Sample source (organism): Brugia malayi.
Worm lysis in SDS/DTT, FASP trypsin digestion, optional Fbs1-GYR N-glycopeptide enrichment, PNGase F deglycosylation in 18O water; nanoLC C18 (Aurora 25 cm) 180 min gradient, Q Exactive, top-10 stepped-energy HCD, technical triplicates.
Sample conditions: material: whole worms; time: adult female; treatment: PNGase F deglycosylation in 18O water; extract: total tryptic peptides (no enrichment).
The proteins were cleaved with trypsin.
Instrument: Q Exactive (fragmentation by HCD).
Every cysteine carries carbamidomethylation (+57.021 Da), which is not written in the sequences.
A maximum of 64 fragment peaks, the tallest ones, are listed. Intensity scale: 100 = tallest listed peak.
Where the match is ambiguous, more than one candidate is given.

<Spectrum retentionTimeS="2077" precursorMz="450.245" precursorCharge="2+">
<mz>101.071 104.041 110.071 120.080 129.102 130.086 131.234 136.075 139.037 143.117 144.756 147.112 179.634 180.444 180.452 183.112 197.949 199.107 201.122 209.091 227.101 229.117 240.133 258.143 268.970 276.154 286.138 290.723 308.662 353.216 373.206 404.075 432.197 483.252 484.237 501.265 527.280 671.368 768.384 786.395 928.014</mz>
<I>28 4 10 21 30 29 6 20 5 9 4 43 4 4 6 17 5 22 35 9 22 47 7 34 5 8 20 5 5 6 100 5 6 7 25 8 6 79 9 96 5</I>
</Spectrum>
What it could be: {"IDGLQPEK": "confident"}
Calculated mass: 898.4760 Da
Share of listed intensity explained: 80%
Bond coverage: 7 of 7
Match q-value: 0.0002
Protein's organism: Brugia malayi
Observed mass: 898.475 Da
Stretches of unproven order: none
Ions assigned:
- 373.21: y3
- 786.40: y7
- 671.37: y6
- 229.12: b2
- 147.11: y1
- 201.12: a2
- 258.14: a3
- 129.10: y1-18
- 130.09: y1-17
- 101.07: imm. Q
- 484.24: y4-17
- 199.11: internal-PE-28
- 227.10: internal-PE
- 286.14: b3
- 768.38: y7-18
- 209.09: internal-PE-18
- 501.27: y4
- 276.15: y2
- 483.25: y4-18
- 527.28: b5